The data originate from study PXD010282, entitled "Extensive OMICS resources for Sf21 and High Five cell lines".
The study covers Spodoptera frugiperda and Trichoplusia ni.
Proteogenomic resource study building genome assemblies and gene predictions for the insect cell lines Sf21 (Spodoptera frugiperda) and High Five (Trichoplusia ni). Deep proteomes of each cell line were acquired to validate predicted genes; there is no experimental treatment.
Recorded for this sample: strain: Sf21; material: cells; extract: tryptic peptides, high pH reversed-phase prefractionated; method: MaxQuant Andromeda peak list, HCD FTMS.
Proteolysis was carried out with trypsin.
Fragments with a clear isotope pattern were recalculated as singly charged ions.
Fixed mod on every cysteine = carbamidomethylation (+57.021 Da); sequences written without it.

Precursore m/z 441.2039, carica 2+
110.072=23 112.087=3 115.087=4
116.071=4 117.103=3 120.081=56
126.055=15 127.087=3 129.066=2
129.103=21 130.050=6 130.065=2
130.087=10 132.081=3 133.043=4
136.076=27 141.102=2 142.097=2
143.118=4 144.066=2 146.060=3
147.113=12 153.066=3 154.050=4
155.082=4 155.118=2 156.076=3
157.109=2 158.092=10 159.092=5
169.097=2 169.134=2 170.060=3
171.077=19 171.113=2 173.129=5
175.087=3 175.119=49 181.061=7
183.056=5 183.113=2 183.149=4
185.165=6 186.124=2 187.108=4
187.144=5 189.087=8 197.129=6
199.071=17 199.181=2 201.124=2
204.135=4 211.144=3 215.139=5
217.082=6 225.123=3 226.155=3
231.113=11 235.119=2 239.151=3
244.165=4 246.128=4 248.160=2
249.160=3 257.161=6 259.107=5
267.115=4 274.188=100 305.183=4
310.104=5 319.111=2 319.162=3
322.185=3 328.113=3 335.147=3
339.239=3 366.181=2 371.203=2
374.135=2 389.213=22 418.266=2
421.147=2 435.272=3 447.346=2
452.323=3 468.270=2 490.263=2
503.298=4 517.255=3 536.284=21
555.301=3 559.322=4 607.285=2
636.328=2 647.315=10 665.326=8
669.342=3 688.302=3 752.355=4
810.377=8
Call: ESEFDVR
How sure: near certain
Modifications: none
Formula: C37H56N10O15
Monoisotopic mass: 880.3927 Da
Precursor mass error: +0.7 ppm
Backbone bonds with an ion: 6 of 6
Precursor neutral mass: 880.393 Da
Marked peaks: 175.119: y1, 274.188: y2, 389.213: y3, 536.284: y4, 665.326: y5, 752.355: y6, 217.082: b2, 157.109: y1-H2O, 158.092: y1-NH3, 257.161: y2-NH3, 371.203: y3-H2O, 647.315: y5-H2O, 199.071: b2-H2O, 328.113: b3-H2O, 189.087: a2, 112.087: Imm-R-NH3, 120.081: Imm-F